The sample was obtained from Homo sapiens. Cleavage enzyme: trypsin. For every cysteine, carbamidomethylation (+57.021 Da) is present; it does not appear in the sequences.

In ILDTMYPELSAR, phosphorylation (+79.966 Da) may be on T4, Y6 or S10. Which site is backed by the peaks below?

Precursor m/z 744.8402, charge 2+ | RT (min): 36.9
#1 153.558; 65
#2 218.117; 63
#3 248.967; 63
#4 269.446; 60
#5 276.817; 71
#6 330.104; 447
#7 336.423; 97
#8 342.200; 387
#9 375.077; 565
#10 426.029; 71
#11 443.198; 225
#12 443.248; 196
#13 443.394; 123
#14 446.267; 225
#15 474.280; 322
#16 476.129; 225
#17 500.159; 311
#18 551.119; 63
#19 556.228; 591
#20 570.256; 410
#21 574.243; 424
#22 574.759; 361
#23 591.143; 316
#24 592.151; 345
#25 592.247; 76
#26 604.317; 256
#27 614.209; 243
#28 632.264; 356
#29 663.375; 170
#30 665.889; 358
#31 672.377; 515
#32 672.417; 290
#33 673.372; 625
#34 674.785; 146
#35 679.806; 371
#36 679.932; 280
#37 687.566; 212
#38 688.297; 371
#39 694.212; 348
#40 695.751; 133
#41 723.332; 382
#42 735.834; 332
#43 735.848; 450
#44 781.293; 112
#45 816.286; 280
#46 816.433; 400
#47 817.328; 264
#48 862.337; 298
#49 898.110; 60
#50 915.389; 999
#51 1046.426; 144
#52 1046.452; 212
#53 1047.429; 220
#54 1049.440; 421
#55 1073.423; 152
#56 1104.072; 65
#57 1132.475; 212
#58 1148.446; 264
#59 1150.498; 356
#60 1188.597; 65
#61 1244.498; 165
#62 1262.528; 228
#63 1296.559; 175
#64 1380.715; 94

Modification at Y6 explains b4 at 443.248, y7 at 915.389 and y8 at 1046.426; modification at T4 does not. What is seen for y4 at 446.267, y6 at 672.377 and b6 at 817.328 fits Y6 and does not fit S10. Y6 carries the modification: ILDTMY[Phospho]PELSAR.

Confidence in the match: 90%
Assignments: {"y7": 915.389, "y6": 672.377, "y9++": 574.243, "b3": 342.200, "y11++": 688.297, "precursor-H2O++": 735.834, "b6": 817.328, "y10": 1262.528, "y4": 446.267, "b4": 443.248, "b11-H2O": 1296.559, "y10-H2O": 1244.498, "y8": 1046.426}